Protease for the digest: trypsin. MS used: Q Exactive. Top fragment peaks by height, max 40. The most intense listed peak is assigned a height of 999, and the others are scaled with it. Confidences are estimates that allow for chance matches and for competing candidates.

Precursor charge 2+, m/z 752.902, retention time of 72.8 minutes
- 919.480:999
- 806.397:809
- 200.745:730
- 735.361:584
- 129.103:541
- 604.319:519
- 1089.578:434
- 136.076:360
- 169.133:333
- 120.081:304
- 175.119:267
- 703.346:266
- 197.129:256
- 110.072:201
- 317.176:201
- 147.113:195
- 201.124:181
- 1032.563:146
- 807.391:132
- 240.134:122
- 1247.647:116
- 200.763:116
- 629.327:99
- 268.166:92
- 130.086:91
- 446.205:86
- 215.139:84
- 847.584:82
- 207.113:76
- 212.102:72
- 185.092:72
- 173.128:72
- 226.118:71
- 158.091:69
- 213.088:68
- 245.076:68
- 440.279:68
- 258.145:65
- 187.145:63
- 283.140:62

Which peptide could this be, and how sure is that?
1) GSLGTGILAMPNAFR [near certain, 99%]

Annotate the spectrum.
y1 at 175.12, y5 at 604.32, y6 at 735.36, y7 at 806.40, y8 at 919.48, y9 at 1032.56, y10 at 1089.58, y12 at 1247.65, b3 at 258.15, y1-NH3 at 158.09, b3-H2O at 240.13, internal SL-CO at 173.13, internal SL at 201.12, internal PN at 212.10, internal PNA at 283.14, Imm-F at 120.08

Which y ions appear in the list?
y1, y5, y6, y7, y8, y9, y10 and y12.

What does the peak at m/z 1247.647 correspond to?
The ion observed at m/z 1247.647 is y12. It represents the last 12 residues (GTGILAMPNAFR), charge 1+.

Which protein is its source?
Proton-coupled amino acid transporter-like protein CG1139 isoform X1 (409640, A0A7M7GRY3), residues 71 to 85.

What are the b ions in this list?
b3.